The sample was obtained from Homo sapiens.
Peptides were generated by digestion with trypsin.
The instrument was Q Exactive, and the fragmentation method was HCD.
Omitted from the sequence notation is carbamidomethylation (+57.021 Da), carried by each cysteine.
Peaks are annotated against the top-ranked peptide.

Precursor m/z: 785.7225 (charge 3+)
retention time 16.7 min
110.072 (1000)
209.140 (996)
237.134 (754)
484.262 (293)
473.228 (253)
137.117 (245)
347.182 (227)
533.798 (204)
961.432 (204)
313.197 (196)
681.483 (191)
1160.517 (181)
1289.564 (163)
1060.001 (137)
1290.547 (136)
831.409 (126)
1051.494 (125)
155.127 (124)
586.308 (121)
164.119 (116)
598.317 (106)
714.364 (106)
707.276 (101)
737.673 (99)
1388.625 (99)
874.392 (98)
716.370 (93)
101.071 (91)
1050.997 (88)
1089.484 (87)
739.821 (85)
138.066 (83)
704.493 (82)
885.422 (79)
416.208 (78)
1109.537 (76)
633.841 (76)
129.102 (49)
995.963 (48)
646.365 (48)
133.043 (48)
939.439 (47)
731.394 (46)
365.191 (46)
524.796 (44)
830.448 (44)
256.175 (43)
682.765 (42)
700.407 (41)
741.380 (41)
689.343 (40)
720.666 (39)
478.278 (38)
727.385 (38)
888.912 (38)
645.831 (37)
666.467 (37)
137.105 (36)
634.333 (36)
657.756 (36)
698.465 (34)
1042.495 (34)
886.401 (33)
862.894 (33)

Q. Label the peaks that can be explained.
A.
155.127,y1
256.175,y2
313.197,y3
473.228,y4
586.308,y5
714.364,y6
874.392,y7
961.432,y8
1089.484,y9
1160.517,y10
1289.564,y11
1388.625,y12
888.912,y15++
939.439,y16++
1060.001,y18++
1109.537,y19++
237.134,b2
365.191,b3
478.278,b4
716.370,b6
831.409,b7
416.208,b7++
484.262,b8++
533.798,b9++
598.317,b10++
633.841,b11++
741.380,b13++
885.422,b15++
137.117,y1-H2O
1050.997,y18-H2O++
1051.494,y18-NH3++
347.182,b3-H2O
524.796,b9-H2O++
689.343,b12-NH3++
209.140,a2
101.071,immonium Q
110.072,immonium H
133.043,immonium C(cam)

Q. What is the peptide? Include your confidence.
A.
* HVQLTHDK(+8)VEAQSCQLCGTK(+8) - very high

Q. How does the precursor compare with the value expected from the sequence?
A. Against the calculated m/z of 785.7220, the error is +0.6 ppm.

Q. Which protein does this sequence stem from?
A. PR domain zinc finger protein 15 (PRDM15, P57071), residues 848 to 867.